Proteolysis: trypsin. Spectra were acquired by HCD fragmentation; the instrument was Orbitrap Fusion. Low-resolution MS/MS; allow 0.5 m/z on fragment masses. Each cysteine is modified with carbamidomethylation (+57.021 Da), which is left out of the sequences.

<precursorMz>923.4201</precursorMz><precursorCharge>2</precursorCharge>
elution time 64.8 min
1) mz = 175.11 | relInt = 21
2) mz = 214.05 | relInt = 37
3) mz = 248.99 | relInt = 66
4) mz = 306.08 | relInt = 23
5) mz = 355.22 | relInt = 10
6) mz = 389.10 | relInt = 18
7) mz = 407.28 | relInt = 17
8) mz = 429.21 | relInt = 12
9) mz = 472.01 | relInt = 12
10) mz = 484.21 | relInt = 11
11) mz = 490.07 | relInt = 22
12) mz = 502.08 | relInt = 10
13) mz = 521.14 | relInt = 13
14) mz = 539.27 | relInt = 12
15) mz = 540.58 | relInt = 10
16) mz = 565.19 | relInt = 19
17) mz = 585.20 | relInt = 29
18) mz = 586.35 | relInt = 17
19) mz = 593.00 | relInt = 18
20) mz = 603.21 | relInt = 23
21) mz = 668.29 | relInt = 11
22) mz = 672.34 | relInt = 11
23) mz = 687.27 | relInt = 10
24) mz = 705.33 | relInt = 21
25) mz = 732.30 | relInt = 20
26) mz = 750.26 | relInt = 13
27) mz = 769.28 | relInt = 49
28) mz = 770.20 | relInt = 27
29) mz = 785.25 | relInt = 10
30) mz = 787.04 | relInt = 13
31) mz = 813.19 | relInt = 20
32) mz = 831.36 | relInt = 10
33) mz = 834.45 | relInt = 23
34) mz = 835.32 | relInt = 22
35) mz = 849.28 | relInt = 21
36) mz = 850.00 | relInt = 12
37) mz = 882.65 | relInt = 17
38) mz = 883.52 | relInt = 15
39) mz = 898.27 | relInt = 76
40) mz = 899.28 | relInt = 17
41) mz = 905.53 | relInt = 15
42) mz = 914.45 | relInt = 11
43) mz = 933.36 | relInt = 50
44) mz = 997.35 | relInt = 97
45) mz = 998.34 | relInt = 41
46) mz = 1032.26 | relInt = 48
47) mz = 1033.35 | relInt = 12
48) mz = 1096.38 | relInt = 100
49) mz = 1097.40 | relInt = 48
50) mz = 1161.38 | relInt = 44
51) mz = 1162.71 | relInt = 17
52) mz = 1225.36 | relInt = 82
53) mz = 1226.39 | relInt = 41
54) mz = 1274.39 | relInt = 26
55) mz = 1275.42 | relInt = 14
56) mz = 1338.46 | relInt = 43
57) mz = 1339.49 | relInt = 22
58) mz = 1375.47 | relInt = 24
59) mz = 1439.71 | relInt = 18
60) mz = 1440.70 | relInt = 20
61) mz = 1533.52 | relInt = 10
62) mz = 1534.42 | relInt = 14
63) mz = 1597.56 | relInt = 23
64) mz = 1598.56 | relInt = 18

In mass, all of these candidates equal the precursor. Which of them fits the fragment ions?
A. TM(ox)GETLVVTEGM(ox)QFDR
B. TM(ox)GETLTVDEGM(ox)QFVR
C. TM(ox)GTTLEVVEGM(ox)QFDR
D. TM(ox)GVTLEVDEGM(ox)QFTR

C, i.e. TM(ox)GTTLEVVEGM(ox)QFDR.

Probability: 0.99
Annotation: 175.11: y1 | 248.99: b2 | 306.08: b3 | 389.10: b4-H2O | 490.07: b5-H2O | 565.19: y4 | 603.21: b6-H2O | 732.30: b7-H2O | 750.26: b7 | 769.28: y6 | 770.20: y6+i | 831.36: b8-H2O | 849.28: b8 | 898.27: y7 | 899.28: y7+i | 914.45: parent-H2O^2 | 997.35: y8 | 998.34: y8+i | 1096.38: y9 | 1097.40: y9+i | 1225.36: y10 | 1226.39: y10+i | 1338.46: y11 | 1339.49: y11+i | 1439.71: y12 | 1440.70: y12+i | 1597.56: y14 | 1598.56: y14+i